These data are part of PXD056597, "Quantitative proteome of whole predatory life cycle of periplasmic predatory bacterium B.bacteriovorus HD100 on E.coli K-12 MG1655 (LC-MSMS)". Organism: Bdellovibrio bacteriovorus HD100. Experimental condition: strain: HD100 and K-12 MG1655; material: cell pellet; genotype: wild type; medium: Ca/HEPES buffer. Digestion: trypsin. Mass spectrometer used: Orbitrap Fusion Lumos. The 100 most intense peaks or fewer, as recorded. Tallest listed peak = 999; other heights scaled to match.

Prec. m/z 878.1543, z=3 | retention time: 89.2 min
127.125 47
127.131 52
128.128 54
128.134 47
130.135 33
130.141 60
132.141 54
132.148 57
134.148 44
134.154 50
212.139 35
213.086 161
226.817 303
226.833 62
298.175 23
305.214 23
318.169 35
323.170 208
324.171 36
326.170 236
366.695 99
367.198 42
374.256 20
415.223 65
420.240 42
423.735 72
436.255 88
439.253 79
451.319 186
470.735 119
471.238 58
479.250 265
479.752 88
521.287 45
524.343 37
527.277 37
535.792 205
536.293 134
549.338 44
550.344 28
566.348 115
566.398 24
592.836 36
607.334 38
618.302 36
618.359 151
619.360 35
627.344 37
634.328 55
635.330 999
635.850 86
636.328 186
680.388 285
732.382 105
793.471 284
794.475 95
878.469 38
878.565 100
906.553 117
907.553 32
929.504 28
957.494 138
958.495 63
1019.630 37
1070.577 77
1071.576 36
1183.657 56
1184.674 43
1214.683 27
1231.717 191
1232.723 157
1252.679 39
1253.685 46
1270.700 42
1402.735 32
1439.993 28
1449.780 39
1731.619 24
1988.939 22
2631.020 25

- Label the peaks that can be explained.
  tag reporter 127.125; tag reporter 127.131; tag reporter 128.128; tag reporter 128.134; tag reporter 130.135; tag reporter 130.141; tag reporter 132.141; tag reporter 132.148; tag reporter 134.148; tag reporter 134.154; internal-PD 213.086; whole tag 305.214; internal-PPQ 323.170; internal-PPQ iso1 324.171; internal-PDI 326.170; b1 420.240; internal-PPQL 436.255; internal-PDII 439.253; y1 451.319; b2 521.287; internal-PPQLL 549.338; internal-PPQLL iso1 550.344; y2 566.348; a3 607.334; b3-NH3 618.302; b3 635.330; b3 iso1 636.328; y3 680.388; b4 732.382; y4 793.471; y4 iso1 794.475; y5 906.553; y5 iso1 907.553; a6 929.504; b6 957.494; b6 iso1 958.495; y6 1019.630; b7 1070.577; b7 iso1 1071.576; b8 1183.657; y8-NH3 1214.683; y8 1231.717; y8 iso1 1232.723; b9-H2O 1252.679; b9-H2O iso1 1253.685; b9 1270.700; y10 1449.780

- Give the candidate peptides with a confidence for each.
  [+304.2071]-DTNPPQLLSMPDIILNDK[+304.2071]
Confidence in the match: 0.99

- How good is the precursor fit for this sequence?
  By calculation the m/z is 878.1552, which means an error of -1.1 ppm.

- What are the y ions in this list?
  y1, y2, y3, y4, y5, y6, y8 and y10.

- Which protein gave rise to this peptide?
  CUB domain-containing protein (Bd1247, Q6MNK4), residues 135 to 152.